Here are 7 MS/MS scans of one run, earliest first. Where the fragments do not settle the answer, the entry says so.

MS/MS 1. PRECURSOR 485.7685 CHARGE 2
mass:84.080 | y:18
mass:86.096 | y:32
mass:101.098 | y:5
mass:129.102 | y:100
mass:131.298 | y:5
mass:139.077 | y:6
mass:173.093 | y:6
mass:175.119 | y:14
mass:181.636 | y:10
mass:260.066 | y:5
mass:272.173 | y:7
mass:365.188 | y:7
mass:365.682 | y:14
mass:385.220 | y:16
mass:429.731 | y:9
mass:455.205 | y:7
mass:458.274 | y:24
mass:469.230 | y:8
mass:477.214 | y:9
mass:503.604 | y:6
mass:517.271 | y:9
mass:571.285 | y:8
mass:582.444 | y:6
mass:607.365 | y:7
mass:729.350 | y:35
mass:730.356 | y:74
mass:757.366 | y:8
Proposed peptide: KLASPSDPR (likely)
Fragment annotation: Imm-K-NH3 (84.080), Imm-L/I (86.096), y1 (175.119), y2 (272.173), y5 (571.285), y7 (729.350)

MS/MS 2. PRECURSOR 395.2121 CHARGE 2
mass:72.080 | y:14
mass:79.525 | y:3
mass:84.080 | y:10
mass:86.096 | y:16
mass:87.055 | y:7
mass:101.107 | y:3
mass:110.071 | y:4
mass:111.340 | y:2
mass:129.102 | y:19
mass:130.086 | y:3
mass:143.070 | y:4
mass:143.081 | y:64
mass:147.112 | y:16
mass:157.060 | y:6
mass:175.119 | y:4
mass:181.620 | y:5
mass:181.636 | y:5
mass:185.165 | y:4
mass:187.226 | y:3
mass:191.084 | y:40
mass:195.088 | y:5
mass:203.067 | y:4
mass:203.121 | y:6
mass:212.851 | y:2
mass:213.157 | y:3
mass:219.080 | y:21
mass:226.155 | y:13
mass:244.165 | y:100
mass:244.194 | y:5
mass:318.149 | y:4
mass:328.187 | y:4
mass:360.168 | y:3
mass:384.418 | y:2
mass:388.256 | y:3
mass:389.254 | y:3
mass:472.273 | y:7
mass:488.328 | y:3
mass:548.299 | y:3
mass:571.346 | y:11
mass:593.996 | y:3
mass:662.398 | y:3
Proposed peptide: none found

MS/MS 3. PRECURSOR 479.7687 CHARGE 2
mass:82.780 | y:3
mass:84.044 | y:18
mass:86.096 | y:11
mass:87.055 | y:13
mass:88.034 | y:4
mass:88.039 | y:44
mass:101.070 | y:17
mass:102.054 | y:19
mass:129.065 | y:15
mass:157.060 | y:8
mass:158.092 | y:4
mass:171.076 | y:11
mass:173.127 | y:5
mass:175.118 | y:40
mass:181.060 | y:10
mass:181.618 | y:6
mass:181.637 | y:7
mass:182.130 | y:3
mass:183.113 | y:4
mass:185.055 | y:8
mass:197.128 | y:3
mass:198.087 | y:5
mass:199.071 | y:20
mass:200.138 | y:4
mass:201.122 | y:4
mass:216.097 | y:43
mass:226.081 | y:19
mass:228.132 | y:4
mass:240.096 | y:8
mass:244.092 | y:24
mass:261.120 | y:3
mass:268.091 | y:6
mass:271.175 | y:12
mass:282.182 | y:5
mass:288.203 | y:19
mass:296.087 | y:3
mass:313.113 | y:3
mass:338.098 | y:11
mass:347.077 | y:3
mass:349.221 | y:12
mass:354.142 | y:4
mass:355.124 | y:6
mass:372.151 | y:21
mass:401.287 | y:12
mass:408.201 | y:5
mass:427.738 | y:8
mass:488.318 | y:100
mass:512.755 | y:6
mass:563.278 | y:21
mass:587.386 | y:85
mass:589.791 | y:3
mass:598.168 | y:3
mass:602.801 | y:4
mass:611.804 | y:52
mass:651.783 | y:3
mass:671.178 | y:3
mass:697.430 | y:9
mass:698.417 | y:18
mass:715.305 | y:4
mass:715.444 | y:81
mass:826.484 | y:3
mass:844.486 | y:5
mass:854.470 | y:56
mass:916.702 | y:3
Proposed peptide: NELNSLIR (very likely)
Fragment annotation: Imm-E-H2O (84.044), Imm-L/I (86.096), a1 (87.055), Imm-E (102.054), y1-NH3 (158.092), int SL-CO (173.127), y1 (175.118), int SL-H2O (183.113), int LN-CO (200.138), int SL (201.122), a2 (216.097), b2-H2O (226.081), int LN (228.132), b2 (244.092), y2-NH3 (271.175), y2 (288.203), y6-H2O(2+) (349.221), y3 (401.287), y4 (488.318), y6-H2O (697.430), y6-NH3 (698.417), y6 (715.444), y7-H2O (826.484), y7 (844.486)

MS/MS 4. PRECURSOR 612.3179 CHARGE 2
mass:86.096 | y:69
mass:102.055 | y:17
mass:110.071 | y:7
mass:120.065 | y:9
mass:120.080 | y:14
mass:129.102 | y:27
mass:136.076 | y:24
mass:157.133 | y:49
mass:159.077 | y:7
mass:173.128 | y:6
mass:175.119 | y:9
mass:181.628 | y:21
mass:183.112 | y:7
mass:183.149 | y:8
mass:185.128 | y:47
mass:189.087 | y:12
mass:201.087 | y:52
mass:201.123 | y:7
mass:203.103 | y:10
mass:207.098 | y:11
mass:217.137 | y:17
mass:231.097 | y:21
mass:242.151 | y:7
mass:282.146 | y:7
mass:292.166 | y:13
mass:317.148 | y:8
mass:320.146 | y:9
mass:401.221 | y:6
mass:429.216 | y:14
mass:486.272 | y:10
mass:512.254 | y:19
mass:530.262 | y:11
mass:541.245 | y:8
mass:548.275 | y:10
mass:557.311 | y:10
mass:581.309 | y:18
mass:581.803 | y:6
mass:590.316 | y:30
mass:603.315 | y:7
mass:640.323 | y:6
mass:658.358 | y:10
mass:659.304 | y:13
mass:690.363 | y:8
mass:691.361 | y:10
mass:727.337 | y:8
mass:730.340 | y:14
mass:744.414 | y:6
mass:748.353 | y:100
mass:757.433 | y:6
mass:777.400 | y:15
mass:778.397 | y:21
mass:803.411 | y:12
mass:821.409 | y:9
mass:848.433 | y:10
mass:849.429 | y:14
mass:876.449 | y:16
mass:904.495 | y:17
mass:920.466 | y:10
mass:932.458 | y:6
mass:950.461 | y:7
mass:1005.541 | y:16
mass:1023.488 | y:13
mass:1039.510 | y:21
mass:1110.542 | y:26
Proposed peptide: unknown

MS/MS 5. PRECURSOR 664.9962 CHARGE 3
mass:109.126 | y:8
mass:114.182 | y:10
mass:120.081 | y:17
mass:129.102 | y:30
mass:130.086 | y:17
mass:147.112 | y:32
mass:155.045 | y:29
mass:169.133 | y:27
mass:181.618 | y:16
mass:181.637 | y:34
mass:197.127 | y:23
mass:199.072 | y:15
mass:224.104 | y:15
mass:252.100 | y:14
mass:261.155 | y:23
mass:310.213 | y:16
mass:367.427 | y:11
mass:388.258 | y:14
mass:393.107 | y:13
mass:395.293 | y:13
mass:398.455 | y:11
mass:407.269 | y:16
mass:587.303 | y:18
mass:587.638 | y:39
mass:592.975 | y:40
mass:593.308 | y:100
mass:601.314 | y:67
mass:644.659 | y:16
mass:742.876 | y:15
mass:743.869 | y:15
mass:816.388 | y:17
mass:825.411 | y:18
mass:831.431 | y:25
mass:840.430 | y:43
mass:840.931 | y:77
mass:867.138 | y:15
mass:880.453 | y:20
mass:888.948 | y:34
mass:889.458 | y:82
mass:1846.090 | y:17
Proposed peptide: unknown

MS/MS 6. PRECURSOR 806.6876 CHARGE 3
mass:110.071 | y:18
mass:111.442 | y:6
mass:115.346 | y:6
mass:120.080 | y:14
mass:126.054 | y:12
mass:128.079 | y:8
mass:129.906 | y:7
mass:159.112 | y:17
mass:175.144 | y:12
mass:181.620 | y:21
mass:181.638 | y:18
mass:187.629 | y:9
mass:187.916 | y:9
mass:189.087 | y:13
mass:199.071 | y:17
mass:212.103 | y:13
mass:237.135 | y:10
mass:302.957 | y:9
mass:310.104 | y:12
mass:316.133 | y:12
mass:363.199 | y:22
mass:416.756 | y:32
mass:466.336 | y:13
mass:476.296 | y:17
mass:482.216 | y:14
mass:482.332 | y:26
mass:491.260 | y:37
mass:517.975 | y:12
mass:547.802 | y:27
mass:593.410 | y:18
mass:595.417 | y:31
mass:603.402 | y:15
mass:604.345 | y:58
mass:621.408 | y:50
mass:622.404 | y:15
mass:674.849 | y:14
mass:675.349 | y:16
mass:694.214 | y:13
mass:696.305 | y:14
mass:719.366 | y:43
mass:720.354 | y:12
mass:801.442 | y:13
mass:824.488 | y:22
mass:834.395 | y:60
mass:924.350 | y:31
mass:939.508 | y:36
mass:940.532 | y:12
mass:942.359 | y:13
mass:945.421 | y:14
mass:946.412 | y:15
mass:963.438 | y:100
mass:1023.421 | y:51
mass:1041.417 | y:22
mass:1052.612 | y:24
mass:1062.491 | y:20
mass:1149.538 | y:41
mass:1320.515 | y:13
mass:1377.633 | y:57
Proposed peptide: not identified

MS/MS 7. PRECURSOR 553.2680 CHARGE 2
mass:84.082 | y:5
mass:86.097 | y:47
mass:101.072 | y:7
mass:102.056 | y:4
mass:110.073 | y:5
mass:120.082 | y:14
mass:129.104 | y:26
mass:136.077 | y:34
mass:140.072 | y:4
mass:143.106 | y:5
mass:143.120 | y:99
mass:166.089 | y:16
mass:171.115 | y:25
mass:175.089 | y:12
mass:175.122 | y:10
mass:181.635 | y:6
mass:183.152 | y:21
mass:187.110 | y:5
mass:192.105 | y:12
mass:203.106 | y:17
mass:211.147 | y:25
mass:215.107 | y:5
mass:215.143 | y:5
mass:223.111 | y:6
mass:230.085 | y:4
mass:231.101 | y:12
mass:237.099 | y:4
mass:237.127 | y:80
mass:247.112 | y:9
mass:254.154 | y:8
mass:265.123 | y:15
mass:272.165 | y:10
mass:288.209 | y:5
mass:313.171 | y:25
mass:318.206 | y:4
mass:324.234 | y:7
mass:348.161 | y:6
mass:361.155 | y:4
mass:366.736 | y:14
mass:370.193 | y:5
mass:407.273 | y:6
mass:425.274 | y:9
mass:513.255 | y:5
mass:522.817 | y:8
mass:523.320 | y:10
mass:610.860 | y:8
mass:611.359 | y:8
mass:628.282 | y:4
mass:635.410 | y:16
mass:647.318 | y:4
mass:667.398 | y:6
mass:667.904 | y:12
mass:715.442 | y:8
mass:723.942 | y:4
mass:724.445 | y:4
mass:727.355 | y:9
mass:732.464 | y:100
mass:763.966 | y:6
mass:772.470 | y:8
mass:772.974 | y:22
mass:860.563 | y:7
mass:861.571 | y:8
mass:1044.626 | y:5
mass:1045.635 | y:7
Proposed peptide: unidentified

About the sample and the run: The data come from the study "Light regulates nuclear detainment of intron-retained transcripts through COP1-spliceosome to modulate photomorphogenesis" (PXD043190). Species sampled: Arabidopsis thaliana. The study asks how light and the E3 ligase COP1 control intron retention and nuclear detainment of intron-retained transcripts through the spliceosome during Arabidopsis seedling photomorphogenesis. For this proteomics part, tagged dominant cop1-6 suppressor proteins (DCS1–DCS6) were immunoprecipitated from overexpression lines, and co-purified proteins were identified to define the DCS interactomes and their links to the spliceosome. The sample: genotype: DCS2 overexpression (YFP tag); treatment: immunoprecipitation bait DCS2 (YFP tag). The proteins had been digested by trypsin. The instrument in this experiment was Orbitrap Fusion; ions were fragmented by HCD.